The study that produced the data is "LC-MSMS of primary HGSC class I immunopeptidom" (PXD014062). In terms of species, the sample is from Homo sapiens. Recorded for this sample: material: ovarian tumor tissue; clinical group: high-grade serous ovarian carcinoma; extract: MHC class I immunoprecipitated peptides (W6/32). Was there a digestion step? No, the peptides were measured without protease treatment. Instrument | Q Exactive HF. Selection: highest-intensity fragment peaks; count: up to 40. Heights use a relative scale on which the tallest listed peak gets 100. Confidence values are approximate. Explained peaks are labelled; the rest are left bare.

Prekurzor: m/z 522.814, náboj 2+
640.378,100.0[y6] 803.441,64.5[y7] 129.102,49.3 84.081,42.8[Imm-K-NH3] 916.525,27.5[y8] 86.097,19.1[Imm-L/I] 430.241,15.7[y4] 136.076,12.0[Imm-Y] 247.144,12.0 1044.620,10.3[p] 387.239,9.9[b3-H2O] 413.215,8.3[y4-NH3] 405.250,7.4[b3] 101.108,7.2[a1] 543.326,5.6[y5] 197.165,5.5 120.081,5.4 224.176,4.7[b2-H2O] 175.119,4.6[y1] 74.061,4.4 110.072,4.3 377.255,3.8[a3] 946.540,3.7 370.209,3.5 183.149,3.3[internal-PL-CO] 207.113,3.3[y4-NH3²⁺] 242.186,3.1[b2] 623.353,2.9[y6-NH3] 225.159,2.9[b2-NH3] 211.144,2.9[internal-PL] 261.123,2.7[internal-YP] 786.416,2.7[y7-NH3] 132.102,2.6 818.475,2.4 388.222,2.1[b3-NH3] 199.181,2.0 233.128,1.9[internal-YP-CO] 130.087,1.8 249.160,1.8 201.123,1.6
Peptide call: KLYPLPSAR - confident
PTMs: none
Formula: C49H81N13O12
Calculated monoisotopic mass: 1043.6128 Da
Matched intensity: 79%
Cleavages seen: 6 of 8
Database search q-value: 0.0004
Measured neutral mass: 1043.613 Da
Residues whose order the peaks leave open: P6-A8